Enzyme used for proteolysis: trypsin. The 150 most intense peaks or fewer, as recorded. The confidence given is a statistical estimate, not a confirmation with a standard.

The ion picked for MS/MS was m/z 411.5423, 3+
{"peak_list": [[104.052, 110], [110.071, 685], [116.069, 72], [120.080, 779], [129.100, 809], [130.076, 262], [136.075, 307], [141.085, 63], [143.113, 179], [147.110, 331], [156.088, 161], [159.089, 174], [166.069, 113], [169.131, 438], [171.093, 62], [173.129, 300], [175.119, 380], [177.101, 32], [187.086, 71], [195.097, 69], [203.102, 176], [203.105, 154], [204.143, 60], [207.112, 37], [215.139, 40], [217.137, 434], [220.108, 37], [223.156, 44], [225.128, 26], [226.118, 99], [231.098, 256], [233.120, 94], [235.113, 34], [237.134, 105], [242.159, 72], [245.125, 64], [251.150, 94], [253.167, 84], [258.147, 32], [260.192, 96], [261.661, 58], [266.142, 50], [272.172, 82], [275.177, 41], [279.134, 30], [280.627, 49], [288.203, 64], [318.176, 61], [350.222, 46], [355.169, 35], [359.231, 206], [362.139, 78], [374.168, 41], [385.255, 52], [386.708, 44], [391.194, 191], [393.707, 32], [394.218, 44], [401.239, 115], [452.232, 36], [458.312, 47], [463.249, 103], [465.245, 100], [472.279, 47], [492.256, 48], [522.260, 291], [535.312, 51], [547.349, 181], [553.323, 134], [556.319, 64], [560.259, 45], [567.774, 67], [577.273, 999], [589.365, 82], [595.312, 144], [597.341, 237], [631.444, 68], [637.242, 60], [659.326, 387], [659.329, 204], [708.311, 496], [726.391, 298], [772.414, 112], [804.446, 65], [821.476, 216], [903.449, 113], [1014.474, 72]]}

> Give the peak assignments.
| m/z | ion |
|---|---|
| 147.110 | y1 +K |
| 318.176 | y4 +GGG |
| 465.245 | y5 +F |
| 522.260 | y6 +G |
| 659.326 | y7 +H |
| 772.414 | y8 +I |
| 386.708 | y8²⁺ |
| 903.449 | y9 +M |
| 452.232 | y9²⁺ |
| 129.100 | y1-H2O |
| 1014.474 | y10-H2O |
| 173.129 | a2 |
| 362.139 | int(TEM) |
| 104.052 | imm M |
| 110.071 | imm H |
| 120.080 | imm F |

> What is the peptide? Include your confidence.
{"VTEMIHGFGGGK": "99%"}